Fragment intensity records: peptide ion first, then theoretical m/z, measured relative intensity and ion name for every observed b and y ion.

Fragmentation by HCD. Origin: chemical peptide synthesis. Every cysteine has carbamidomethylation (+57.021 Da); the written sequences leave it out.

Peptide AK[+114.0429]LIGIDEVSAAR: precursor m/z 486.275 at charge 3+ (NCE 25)
175.119 : 4 = y1
202.616 : 3 = y4^2
246.156 : 6 = y2
252.150 : 4 = y5^2
314.182 : 3 = b2
317.193 : 17 = y3
355.732 : 2 = b6^2
374.185 : 2 = y7^2
404.225 : 100 = y4
413.245 : 6 = b7^2
427.266 : 5 = b3
477.766 : 5 = b8^2
503.294 : 37 = y5
540.350 : 11 = b4
570.817 : 1 = b10^2
597.372 : 25 = b5
632.336 : 17 = y6
710.456 : 18 = b6
747.363 : 25 = y7
825.483 : 16 = b7
917.469 : 1 = y9
954.525 : 31 = b8

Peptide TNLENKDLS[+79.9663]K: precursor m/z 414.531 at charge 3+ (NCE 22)
147.113 : 6 = y1
216.098 : 100 = b2
329.182 : 11 = b3
350.685 : 2 = b6^2
457.205 : 4 = y7^2
458.225 : 6 = b4
542.222 : 4 = y4
570.768 : 15 = y9^2
784.360 : 3 = y6

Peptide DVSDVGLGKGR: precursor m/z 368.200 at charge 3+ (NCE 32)
175.119 : 7 = y1
209.132 : 3 = y4^2
215.103 : 11 = b2
232.140 : 7 = y2
265.674 : 8 = y5^2
294.185 : 26 = y6^2
302.135 : 6 = b3
343.719 : 29 = y7^2
360.235 : 6 = y3
401.233 : 6 = y8^2
417.257 : 58 = y4
444.749 : 20 = y9^2
530.341 : 19 = y5
587.362 : 100 = y6
686.431 : 23 = y7
801.458 : 3 = y8

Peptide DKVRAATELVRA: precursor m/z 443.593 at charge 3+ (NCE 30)
244.129 : 6 = b2
246.156 : 6 = y2
250.153 : 3 = b4^2
321.190 : 3 = b6^2
344.703 : 3 = y6^2
345.224 : 15 = y3
371.714 : 5 = b7^2
436.235 : 6 = b8^2
458.309 : 34 = y4
492.777 : 3 = b9^2
493.791 : 14 = y9^2
499.299 : 6 = b4
542.311 : 10 = b10^2
543.325 : 100 = y10^2
570.336 : 3 = b5
587.351 : 19 = y5
607.372 : 7 = y11^2
641.373 : 5 = b6
688.399 : 11 = y6
871.463 : 6 = b8

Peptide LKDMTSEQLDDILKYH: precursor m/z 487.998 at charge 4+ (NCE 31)
156.077 : 100 = y1
242.186 : 15 = b2
280.663 : 5 = y4^2
295.154 : 2 = b5^2
319.140 : 38 = y2
337.205 : 10 = y5^2
338.670 : 3 = b6^2
357.213 : 10 = b3
394.719 : 15 = y6^2
447.235 : 35 = y3
452.232 : 37 = y7^2
488.254 : 35 = b4
508.774 : 50 = y8^2
560.319 : 45 = y4
572.803 : 19 = y9^2
589.301 : 10 = b5
612.633 : 3 = y15^3
637.325 : 8 = y10^2
673.403 : 9 = y5
676.333 : 9 = b6
680.841 : 11 = y11^2
731.365 : 2 = y12^2
788.430 : 13 = y6
805.376 : 4 = b7
903.457 : 21 = y7
1016.541 : 7 = y8

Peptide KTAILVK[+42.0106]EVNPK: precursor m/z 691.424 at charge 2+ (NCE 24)
147.113 : 7 = y1
230.150 : 21 = b2
244.166 : 72 = y2
301.187 : 10 = b3
358.208 : 39 = y3
414.271 : 42 = b4
457.277 : 26 = y4
527.355 : 45 = b5
541.334 : 3 = y9^2
569.845 : 2 = b10^2
586.320 : 20 = y5
618.372 : 3 = b11^2
626.424 : 37 = b6
627.377 : 2 = y11^2
756.425 : 66 = y6
796.529 : 14 = b7
855.493 : 87 = y7
925.572 : 22 = b8
968.578 : 100 = y8
1024.640 : 30 = b9
1081.662 : 30 = y9
1138.683 : 51 = b10
1152.699 : 56 = y10
1235.736 : 4 = b11
1253.746 : 67 = y11

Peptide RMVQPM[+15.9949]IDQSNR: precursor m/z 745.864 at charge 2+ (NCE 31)
175.119 : 23 = y1
504.252 : 100 = y4
515.276 : 23 = b4
987.475 : 46 = b8

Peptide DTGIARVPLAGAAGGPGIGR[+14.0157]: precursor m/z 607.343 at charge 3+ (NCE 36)
189.135 : 6 = y1
217.082 : 9 = b2
246.156 : 9 = y2
257.161 : 26 = y5^2
274.103 : 6 = b3
285.672 : 6 = y6^2
307.666 : 1 = b6^2
349.701 : 1 = y8^2
357.201 : 1 = b7^2
359.240 : 5 = y3
387.187 : 3 = b4
405.727 : 9 = b8^2
416.262 : 16 = y4
458.225 : 1 = b5
462.269 : 3 = b9^2
497.788 : 5 = b10^2
513.314 : 36 = y5
526.298 : 19 = b11^2
554.317 : 1 = y13^2
561.817 : 7 = b12^2
570.336 : 28 = y6
614.326 : 11 = b6
627.357 : 100 = y7
681.902 : 3 = y15^2
698.394 : 43 = y8
713.394 : 15 = b7
717.420 : 23 = y16^2
769.432 : 7 = y9
773.962 : 3 = y17^2
802.473 : 27 = y18^2
810.447 : 1 = b8
826.453 : 20 = y10
897.490 : 11 = y11
923.531 : 13 = b9
994.568 : 10 = b10
1010.574 : 2 = y12
1051.589 : 25 = b11
1107.627 : 3 = y13
1122.627 : 9 = b12
1193.664 : 1 = b13
1250.685 : 1 = b14
1307.707 : 3 = b15

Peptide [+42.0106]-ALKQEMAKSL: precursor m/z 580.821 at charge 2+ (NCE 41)
132.102 : 61 = y1
219.134 : 100 = y2
227.139 : 20 = b2
347.229 : 64 = y3
355.234 : 22 = b3
418.266 : 23 = y4
467.755 : 8 = y8^2
483.293 : 37 = b4
515.273 : 12 = b9^2
524.297 : 3 = y9^2
549.307 : 17 = y5
612.335 : 69 = b5
678.349 : 10 = y6
743.376 : 15 = b6
806.408 : 7 = y7
814.413 : 9 = b7
934.503 : 12 = y8